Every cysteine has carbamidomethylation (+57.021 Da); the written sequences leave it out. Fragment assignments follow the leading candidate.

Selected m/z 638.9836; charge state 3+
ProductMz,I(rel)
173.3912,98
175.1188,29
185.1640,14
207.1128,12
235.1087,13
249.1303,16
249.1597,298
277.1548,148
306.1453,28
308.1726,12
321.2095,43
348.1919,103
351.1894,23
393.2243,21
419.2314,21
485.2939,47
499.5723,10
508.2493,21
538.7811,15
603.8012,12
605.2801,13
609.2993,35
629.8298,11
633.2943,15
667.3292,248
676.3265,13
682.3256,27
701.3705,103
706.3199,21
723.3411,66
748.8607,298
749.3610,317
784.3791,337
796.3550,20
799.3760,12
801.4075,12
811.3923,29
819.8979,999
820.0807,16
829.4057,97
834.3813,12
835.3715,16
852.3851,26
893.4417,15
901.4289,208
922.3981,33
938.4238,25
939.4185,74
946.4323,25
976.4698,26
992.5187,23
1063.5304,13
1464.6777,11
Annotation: 175.12 is y1 | 207.11 is internal YA-CO | 235.11 is internal YA | 249.16 is a2 | 277.15 is b2 | 306.15 is internal YAA | 348.19 is b3 | 351.19 is y6++ | 419.23 is b4 | 485.29 is y4 | 538.78 is y9++ | 667.33 is y12++ | 701.37 is y6 | 748.86 is y13++ | 749.36 is y13++ isotope | 784.38 is y14++ | 799.38 is y7-NH3 | 811.39 is y15-NH3++ | 819.90 is y15++ | 901.43 is y16++ | 946.43 is y8-NH3
Top hit: LYAAYGAEIFDSEPGRR
Confidence: very strong
Not ruled out: none
Formula: C86H127N23O27

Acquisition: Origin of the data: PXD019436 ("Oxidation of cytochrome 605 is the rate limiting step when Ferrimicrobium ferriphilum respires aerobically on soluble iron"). The material is from Ferrimicrobium acidiphilum DSM 19497. Conditions of this sample: run type: fraction series; strain: DSM 19497; material: cells; fraction: basic reverse phase fraction 11. Protease for the digest: trypsin. The peptide ions were fragmented by HCD; the mass spectrometer was Orbitrap Fusion.